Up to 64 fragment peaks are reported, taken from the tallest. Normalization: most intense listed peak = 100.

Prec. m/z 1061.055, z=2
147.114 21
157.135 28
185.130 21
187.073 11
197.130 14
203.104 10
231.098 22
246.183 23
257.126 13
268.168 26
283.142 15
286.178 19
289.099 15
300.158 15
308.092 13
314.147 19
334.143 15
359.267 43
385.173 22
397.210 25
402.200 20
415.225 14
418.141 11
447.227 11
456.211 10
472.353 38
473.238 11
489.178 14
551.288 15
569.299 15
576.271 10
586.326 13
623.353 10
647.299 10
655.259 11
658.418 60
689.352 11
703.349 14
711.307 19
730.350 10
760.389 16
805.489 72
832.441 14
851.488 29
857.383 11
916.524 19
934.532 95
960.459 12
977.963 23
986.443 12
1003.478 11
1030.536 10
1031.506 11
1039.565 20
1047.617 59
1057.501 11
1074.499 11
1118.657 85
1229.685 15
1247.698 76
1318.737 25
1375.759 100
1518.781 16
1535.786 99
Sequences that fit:
  AITEK(carb)C(cam)GAEAIEFGEILVK	90%
Elemental formula: C93H153N23O31S
Explained intensity: 74%
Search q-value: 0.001
Source protein: Putative salivary protein (8037993, Q4PN05)
Taxon: Ixodes scapularis
Observed mass: 2120.095 Da
Peak annotations:
1375.759	y13+
1535.786	y14+
934.532	y8+
1118.657	y10+
1247.698	y11+
805.489	y7+
658.418	y6+
1047.617	y9+
359.267	y3+
472.353	y4+
157.135	a2+
268.168	b3-H2O+
397.210	b4-H2O+
1318.737	y12+
246.183	y2+
231.098	int(TE)
185.130	b2+
147.114	y1+
402.200	int(TEK(carb))
286.178	b3+
916.524	y8-H2O+
1229.685	y11-H2O+
569.299	b5-NH3+
334.143	int(EFG)
300.158	int(GEI)
289.099	int(C(cam)GA)
415.225	b4+
586.326	b5+
986.443	b9-NH3+
857.383	b8-NH3+
1074.499	b10+
187.073	int(GE)
447.227	int(IEFG)
418.141	int(C(cam)GAE)
203.104	int(TE-CO)

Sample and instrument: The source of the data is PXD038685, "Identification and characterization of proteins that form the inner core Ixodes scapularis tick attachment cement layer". Species in the dataset: Ixodes scapularis and Oryctolagus cuniculus. The sample: extract: urea protein extract, trypsin digest. Proteins were digested with trypsin. MS instrument: Q Exactive HF.